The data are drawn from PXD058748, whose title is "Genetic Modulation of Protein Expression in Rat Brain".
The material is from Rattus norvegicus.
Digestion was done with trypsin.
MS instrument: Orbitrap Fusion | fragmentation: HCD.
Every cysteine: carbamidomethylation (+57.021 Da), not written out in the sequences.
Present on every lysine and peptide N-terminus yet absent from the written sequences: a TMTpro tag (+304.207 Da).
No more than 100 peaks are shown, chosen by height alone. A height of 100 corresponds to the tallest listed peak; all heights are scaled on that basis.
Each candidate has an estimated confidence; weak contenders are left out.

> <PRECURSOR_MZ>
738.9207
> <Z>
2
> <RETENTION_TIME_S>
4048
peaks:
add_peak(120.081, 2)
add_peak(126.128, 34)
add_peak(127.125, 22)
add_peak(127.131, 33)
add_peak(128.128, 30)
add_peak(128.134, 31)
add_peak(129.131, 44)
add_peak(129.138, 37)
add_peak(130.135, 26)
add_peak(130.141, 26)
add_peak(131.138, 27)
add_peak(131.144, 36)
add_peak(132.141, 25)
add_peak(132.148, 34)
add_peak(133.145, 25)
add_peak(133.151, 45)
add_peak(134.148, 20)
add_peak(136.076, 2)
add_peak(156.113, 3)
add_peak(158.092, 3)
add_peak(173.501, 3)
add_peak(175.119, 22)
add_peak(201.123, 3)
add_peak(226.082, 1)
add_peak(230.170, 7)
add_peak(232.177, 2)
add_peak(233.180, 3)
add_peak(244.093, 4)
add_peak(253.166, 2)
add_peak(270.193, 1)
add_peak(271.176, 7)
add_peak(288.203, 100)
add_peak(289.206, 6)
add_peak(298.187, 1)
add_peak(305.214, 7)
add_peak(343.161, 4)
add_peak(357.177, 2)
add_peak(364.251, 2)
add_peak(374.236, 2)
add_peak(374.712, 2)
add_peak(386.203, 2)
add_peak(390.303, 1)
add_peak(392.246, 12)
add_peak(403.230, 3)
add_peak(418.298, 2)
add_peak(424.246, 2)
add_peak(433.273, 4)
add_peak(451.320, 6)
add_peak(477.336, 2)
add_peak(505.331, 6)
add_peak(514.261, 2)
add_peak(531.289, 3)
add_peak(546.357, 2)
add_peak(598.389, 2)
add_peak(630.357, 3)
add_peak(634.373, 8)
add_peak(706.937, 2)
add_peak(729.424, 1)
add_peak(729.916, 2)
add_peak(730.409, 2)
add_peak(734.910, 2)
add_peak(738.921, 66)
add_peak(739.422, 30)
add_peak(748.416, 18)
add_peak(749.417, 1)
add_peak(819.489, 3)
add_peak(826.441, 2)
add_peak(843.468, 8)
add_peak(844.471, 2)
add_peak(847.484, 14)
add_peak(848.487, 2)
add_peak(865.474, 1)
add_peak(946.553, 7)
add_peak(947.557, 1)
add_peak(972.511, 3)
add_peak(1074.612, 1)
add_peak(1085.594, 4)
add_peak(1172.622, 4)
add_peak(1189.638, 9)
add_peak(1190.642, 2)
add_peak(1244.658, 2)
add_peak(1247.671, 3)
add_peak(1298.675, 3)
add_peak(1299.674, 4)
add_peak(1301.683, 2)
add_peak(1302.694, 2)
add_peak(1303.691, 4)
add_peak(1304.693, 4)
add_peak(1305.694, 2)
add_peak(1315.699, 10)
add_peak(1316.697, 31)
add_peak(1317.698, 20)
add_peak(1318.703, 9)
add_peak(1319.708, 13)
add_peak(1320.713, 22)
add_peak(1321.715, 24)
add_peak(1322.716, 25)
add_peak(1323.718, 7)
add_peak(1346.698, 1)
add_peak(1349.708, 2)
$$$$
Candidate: SIENVVQDLR 0.99
Elemental formula: C57[13C]7H110N16[15N]2O21; Monoisotopic mass: 1475.8268 Da; Intensity explained: 78%; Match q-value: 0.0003; Protein match: Tryptophan 5-hydroxylase 2 (Tph2, Q8CGU9); Location: 457-466; Protein's organism: Rattus norvegicus; Residues whose order the peaks leave open: none
Matched peaks: y_1 = 175.119, y_2 = 288.203, y_3 = 403.230, y_4 = 531.289, y_5 = 630.357, y_6 = 729.424, y_7 = 843.468, y_8 = 972.511, y_9 = 1085.594, b_1 = 392.246, b_2 = 505.331, b_3 = 634.373, b_4 = 748.416, b_5 = 847.484, b_6 = 946.553, b_7 = 1074.612, b_8 = 1189.638, y_1-NH3 = 158.092, y_2-H2O = 270.193, y_2-NH3 = 271.176, y_3-NH3 = 386.203, y_4-NH3 = 514.261, y_7-NH3 = 826.441, a_1 = 364.251, a_2 = 477.336, a_5 = 819.489, precursor-H2O^2 = 729.916, precursor^2 = 738.921, internal EN-H2O = 226.082, internal EN = 244.093, internal ENV = 343.161, internal IEN = 357.177, tag ion = 305.214, tag reporter = 126.128, tag reporter = 127.125, tag reporter = 127.131, tag reporter = 128.128, tag reporter = 128.134, tag reporter = 129.131, tag reporter = 129.138, tag reporter = 130.135, tag reporter = 130.141, tag reporter = 131.138, tag reporter = 131.144, tag reporter = 132.141, tag reporter = 132.148, tag reporter = 133.145, tag reporter = 133.151, tag reporter = 134.148, y_2 13C = 289.206, precursor^2 13C = 739.422, b_4 13C = 749.417, y_7 13C = 844.471, b_5 13C = 848.487, b_6 13C = 947.557, b_8 13C = 1190.642